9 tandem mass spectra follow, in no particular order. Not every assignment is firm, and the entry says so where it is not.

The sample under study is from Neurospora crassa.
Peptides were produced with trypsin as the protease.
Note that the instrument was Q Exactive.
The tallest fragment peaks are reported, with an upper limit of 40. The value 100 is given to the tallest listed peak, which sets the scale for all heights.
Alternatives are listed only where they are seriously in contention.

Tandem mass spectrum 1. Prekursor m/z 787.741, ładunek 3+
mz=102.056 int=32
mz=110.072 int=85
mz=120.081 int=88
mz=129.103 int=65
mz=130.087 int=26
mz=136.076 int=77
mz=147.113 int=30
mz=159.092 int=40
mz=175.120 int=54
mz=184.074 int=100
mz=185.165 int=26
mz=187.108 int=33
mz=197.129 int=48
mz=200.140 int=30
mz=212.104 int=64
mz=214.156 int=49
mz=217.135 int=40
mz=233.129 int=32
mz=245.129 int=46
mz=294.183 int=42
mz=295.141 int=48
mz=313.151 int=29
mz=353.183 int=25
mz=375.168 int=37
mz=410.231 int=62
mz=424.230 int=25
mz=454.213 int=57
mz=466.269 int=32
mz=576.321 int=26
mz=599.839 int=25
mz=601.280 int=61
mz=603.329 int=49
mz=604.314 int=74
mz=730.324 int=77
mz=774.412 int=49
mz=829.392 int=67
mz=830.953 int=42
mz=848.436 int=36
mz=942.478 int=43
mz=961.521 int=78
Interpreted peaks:
- y1, 147.113
- y2, 294.183
- y3, 454.213
- y4, 601.280
- y5, 730.324
- y6, 829.392
- y7, 942.478
- y1-18, 129.103
- y1-17, 130.087
- b3-18, 353.183
- b4-18, 466.269
- b5-18, 603.329
- b5-17, 604.314
- b7-17, 848.436
- b7-18(2+), 424.230
- b8-17, 961.521
- a2, 214.156
- int(PN), 212.104
- int(PF-28), 217.135
- int(PF), 245.129
- int(PNT-18), 295.141
- int(PNT), 313.151
- imm. E, 102.056
- imm. H, 110.072
- imm. F, 120.081
Best match: QIEIHPFLPNTELVEFC(cam)FK - high

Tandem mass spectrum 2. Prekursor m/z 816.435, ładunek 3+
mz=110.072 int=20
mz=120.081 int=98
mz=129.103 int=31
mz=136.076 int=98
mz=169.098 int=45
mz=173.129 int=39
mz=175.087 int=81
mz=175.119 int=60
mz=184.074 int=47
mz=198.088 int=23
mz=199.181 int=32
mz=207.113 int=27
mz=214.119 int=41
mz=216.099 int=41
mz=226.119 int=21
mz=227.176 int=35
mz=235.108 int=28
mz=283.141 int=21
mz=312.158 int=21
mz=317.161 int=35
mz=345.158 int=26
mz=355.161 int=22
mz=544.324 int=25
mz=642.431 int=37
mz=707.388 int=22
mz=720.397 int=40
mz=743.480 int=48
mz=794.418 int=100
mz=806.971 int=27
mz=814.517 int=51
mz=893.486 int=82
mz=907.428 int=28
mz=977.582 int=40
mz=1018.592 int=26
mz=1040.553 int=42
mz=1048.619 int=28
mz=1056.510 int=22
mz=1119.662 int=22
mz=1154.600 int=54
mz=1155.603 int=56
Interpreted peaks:
- y6, 720.397
- y9, 1018.592
- y15(2+), 806.971
- b2, 214.119
- y1-18, 129.103
- b3-18, 283.141
- b4-17, 355.161
- imm. F, 120.081
- imm. Y, 136.076
Best match: VNSAEDFAPAIEALGKLPLYAEK picked at isotope +1 - low

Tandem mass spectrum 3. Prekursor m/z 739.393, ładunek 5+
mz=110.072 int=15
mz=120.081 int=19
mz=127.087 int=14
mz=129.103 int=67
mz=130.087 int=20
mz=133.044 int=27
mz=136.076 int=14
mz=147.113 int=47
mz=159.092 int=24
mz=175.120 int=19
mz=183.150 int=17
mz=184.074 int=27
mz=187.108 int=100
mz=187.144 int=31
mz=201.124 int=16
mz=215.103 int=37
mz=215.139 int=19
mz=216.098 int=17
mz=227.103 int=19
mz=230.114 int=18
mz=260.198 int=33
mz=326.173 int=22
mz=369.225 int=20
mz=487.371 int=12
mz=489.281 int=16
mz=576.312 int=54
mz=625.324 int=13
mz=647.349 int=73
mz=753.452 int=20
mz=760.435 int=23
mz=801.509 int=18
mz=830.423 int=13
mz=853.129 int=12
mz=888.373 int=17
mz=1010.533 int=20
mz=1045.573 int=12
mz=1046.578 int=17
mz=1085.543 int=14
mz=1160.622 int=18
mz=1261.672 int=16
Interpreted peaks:
- y1, 175.120
- y4, 489.281
- y5, 576.312
- y6, 647.349
- y7, 760.435
- b21(2+), 1010.533
- imm. H, 110.072
- imm. C(cam), 133.044
Best match: KVGILAN(deam)TALGGHGPTTSLDDLKAPEITC(cam)IASSLNR picked at isotope +1 - low / KVGILANTALGGHGPTTSLDDLKAPEITC(cam)IASSLNR picked at isotope +2 - very low
The extra dalton could be deamidation or an isotope peak.

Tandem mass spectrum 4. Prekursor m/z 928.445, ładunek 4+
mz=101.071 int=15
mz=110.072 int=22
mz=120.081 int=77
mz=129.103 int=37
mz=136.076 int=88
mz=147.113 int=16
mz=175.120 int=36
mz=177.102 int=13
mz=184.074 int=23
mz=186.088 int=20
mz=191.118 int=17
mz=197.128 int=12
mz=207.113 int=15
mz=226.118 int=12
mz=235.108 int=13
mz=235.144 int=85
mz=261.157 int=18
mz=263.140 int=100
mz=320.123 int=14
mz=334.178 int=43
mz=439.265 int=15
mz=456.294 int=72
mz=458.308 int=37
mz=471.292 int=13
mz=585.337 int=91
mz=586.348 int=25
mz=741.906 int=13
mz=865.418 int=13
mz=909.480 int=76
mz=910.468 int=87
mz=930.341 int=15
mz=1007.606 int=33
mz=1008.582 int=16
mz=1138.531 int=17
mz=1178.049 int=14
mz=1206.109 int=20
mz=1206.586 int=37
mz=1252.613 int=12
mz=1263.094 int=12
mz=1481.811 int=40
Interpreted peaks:
- y1, 147.113
- y2, 261.157
- y4, 471.292
- y9, 1007.606
- y13, 1481.811
- y21(2+), 1206.109
- b2, 263.140
- b3, 334.178
- y1-18, 129.103
- a2, 235.144
- int(GQ), 186.088
- int(PV), 197.128
- int(YA-28), 207.113
- int(YA), 235.108
- int(FGD), 320.123
- imm. Q, 101.071
- imm. H, 110.072
- imm. F, 120.081
- imm. Y, 136.076
Best match: VYAFGDNSFGQLGFENDTEHPYVDSPRPVPINK picked at isotope +1 - low / VYAFGDNSFGQLGFEN(deam)DTEHPYVDSPRPVPINK - very low / VYAFGDN(deam)SFGQLGFENDTEHPYVDSPRPVPINK - very low
The extra dalton could be deamidation or an isotope peak.

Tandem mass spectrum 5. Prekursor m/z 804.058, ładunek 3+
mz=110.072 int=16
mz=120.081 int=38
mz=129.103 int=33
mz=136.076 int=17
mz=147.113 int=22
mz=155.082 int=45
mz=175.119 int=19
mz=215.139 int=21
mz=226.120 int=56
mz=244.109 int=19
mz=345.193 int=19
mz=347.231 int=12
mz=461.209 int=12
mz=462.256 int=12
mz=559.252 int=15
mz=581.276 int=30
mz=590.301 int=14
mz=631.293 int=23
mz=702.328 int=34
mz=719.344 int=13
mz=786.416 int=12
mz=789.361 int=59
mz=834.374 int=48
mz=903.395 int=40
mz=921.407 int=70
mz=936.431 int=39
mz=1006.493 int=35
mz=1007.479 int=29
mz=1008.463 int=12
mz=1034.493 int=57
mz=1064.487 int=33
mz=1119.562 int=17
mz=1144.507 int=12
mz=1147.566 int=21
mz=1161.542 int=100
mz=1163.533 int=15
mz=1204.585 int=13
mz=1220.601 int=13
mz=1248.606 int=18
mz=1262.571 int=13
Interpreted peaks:
- y1, 175.119
- y5, 631.293
- y6, 702.328
- y7, 789.361
- y8, 936.431
- y9, 1007.479
- y10, 1064.487
- y11, 1161.542
- y11(2+), 581.276
- y12, 1262.571
- b5, 590.301
- b6, 719.344
- b7, 834.374
- b8, 921.407
- b8(2+), 461.209
- b9, 1034.493
- b10, 1147.566
- b11, 1248.606
- y11-17, 1144.507
- b8-18, 903.395
- a9, 1006.493
- int(PG), 155.082
- int(LT), 215.139
- int(PGA), 226.120
- imm. F, 120.081
Best match: RTFNAEDSILTPGAFSANNNNR picked at isotope +1 - very high

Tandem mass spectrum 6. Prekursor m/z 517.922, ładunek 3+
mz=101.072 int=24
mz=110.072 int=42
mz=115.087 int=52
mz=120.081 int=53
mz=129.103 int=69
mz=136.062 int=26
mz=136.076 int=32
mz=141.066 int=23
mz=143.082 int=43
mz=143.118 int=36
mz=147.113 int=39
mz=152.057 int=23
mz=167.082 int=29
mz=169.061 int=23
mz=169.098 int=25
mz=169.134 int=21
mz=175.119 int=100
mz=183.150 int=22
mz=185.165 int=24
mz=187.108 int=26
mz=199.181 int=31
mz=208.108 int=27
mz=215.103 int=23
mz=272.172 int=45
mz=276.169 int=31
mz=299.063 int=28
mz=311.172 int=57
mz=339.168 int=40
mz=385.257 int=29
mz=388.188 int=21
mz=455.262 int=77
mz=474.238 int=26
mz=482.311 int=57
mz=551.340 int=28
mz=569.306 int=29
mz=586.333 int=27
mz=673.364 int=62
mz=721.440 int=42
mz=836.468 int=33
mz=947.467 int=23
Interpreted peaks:
- y1, 175.119
- y3, 385.257
- y5, 586.333
- y6, 673.364
- b2, 143.082
- y4-17, 455.262
- y5-17, 569.306
- a2, 115.087
- imm. Q, 101.072
Best match: AAQSAGT(ph)VLSNSPIR - high

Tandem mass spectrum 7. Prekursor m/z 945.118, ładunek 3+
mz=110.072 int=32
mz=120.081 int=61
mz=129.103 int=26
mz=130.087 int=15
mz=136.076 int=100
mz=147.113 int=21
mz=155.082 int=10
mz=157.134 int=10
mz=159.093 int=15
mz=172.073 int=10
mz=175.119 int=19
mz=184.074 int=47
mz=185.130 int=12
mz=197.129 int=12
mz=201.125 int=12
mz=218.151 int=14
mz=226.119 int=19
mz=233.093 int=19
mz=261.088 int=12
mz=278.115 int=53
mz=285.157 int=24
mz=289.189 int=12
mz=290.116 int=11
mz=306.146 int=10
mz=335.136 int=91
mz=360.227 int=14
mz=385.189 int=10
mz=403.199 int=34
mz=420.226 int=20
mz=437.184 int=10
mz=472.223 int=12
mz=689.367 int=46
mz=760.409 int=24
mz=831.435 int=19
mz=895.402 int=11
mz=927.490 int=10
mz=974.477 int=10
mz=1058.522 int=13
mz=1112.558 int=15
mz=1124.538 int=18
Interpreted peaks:
- y1, 147.113
- y2, 218.151
- y3, 289.189
- y4, 360.227
- y7, 689.367
- y8, 760.409
- y9, 831.435
- y12, 1112.558
- b2, 278.115
- b3, 335.136
- y1-18, 129.103
- y1-17, 130.087
- y2-17, 201.125
- b2-17, 261.088
- int(NG), 172.073
- int(NGL), 285.157
- int(GTM), 290.116
- int(FGT), 306.146
- int(FGTM), 437.184
- int(PMTAA), 472.223
- imm. H, 110.072
- imm. F, 120.081
- imm. Y, 136.076
Best match: YNGLFGTMYSIVNEEGSHAAPMTAAAK picked at isotope +3 - moderate / YNGLFGTMYSIVN(deam)EEGSHAAPMTAAAK picked at isotope +2 - very low
The extra dalton could be deamidation or an isotope peak.

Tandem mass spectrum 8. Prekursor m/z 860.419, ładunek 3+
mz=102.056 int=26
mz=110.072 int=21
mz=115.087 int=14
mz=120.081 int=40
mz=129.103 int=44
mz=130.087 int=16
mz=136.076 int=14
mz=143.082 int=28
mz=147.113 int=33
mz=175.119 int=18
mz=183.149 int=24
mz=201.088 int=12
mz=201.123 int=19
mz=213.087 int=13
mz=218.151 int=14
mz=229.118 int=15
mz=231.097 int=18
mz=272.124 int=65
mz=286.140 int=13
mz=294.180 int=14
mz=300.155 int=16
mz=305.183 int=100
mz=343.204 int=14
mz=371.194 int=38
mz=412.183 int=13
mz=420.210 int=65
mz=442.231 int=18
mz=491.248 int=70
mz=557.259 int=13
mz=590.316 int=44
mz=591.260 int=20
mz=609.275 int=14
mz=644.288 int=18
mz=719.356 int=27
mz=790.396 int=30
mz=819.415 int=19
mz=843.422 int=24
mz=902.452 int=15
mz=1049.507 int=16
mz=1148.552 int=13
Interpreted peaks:
- y1, 175.119
- y8, 902.452
- imm. E, 102.056
- imm. F, 120.081
- imm. Y, 136.076
Best match: PGDVGFGYIGNGGNRESVAMPMTPR - low / KPEDVYDM(ox)VHERDFVRQFPR - very low
The fragments do not clearly separate these candidates.

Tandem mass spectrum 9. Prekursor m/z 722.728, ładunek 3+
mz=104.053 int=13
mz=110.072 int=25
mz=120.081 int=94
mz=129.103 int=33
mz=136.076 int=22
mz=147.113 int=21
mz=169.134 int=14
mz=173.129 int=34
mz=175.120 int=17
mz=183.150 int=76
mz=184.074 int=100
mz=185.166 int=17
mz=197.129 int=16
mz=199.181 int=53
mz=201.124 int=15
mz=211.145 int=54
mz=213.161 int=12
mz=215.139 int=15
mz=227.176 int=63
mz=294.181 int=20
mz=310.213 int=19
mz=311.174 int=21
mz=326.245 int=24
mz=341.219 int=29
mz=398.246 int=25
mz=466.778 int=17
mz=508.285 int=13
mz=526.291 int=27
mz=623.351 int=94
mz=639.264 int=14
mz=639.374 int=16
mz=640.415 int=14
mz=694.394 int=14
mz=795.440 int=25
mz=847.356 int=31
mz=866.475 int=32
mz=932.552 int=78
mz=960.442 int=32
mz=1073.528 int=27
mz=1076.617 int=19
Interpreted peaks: -
Best match: unknown